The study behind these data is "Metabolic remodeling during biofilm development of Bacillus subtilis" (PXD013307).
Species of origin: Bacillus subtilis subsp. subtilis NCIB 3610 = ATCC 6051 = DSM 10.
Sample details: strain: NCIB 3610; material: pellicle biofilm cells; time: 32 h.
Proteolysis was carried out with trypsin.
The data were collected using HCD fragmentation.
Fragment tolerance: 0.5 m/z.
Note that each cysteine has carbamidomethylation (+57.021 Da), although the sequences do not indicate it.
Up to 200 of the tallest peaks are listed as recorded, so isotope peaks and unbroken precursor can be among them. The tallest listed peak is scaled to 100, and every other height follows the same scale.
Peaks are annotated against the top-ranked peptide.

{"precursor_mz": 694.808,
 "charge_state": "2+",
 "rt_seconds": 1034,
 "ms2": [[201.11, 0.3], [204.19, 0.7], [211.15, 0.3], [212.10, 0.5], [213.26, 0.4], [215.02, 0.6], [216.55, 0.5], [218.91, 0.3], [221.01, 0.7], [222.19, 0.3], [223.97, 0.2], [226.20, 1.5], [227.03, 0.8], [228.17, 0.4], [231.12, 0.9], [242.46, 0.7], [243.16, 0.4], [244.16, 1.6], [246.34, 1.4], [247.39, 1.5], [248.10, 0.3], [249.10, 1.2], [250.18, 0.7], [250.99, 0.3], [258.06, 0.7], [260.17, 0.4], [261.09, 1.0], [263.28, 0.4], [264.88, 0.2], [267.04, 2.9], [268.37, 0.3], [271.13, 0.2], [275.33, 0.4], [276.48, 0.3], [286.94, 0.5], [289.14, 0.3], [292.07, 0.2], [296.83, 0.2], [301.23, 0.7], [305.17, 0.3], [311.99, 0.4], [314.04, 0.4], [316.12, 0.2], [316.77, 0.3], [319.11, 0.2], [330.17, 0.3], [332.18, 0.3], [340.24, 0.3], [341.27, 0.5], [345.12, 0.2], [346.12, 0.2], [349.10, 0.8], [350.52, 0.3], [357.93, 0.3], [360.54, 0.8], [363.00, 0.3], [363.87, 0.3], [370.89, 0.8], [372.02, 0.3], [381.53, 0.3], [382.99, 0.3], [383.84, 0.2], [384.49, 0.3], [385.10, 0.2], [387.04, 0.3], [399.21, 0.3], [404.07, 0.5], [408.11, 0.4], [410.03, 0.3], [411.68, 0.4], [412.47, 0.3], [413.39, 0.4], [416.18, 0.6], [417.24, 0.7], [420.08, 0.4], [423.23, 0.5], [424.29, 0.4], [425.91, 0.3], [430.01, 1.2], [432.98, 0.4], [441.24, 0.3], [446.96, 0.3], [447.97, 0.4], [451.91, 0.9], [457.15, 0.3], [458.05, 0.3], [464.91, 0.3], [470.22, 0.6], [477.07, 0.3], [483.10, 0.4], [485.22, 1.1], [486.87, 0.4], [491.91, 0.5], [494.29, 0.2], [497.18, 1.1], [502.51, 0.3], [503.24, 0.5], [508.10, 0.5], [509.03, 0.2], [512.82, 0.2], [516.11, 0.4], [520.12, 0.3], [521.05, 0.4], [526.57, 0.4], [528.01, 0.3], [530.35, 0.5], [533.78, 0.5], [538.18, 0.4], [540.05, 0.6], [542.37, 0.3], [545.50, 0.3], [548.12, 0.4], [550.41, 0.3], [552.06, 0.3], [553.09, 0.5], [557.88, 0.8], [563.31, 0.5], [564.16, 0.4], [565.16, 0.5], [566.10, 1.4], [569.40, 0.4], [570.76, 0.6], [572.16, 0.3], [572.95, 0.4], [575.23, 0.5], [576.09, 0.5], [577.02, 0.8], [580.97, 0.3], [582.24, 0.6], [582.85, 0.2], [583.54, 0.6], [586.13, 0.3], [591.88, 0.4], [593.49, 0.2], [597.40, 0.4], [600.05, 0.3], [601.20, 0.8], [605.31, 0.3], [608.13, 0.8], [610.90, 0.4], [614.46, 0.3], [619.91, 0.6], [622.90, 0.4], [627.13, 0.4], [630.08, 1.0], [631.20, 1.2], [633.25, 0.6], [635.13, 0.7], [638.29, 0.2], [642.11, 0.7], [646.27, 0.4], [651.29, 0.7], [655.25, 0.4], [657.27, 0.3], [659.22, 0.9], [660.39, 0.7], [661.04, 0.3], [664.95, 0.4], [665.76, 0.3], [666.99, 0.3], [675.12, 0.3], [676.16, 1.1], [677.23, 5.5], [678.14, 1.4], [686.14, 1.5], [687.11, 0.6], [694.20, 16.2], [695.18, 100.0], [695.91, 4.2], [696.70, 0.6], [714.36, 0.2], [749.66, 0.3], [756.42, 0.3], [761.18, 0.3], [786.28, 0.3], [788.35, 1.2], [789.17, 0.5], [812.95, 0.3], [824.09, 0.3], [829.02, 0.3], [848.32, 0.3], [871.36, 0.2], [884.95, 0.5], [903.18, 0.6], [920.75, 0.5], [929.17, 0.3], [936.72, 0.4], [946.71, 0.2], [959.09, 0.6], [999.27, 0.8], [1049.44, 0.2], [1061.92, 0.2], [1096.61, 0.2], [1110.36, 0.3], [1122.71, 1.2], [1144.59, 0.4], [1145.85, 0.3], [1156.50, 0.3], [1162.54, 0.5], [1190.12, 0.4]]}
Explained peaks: 261.09 (y2); 788.35 (y7); 267.04 (b2); 430.01 (b3); 601.20 (b5); 457.15 (y4-18); 249.10 (b2-18); 1110.36 (b10-18); 789.17 (y7 isotope)
Assignment: EHYGNPDTDVNK
Reliability: almost certain, 99%
Modifications: none | Share of listed intensity explained: 4% | Cleavages seen: 4 of 11 | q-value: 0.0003 | From protein: Polyketide synthase PksJ (pksJ, P40806) | Residues: 3383-3394 | Taxon: Bacillus subtilis | Neutral mass: 1387.601 Da | Order not fixed by the main ion series: E1-H2, G4-N5, P6-V10, N11-K12